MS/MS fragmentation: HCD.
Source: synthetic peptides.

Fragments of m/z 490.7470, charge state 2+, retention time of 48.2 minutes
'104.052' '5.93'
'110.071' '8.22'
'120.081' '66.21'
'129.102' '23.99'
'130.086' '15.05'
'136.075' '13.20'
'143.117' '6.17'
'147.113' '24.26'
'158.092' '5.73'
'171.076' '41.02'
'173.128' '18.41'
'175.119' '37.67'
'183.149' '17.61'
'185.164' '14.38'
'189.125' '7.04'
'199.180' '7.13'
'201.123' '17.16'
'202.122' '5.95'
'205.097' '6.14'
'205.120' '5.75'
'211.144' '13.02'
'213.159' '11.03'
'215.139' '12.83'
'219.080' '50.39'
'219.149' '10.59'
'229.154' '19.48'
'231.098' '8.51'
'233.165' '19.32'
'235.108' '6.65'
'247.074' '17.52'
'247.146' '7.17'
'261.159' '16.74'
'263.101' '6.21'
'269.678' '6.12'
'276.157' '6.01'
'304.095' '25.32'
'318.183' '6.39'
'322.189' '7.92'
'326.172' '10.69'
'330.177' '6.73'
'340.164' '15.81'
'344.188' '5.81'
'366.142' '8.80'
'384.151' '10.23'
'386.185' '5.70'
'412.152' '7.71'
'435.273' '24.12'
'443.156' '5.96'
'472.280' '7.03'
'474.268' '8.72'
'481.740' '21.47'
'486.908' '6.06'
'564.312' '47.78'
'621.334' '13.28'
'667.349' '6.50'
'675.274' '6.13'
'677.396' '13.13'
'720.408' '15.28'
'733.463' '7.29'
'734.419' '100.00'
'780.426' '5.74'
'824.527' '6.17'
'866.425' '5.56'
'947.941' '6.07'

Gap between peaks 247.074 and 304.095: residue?
For a gap of 57.021, the match is glycine (G), with residue mass 57.021.

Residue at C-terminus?
Arginine (R)

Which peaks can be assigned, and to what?
y1 (175.12), y2 (322.19), y3 (435.27), y4 (564.31), y5 (677.40), y6 (734.42), b2 (247.07), b3 (304.10), y1-NH3 (158.09), a2 (219.08), precursor-H2O²⁺ (481.74), internal LF-CO (233.17), internal LF (261.16), imm M (104.05), imm F (120.08)

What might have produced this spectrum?
DMGLELFR
Match confidence: 0.99

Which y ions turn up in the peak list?
y1, y2, y3, y4, y5 and y6.

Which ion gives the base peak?
It is y6 at m/z 734.419: the last 6 residues (GLELFR), charge 1+.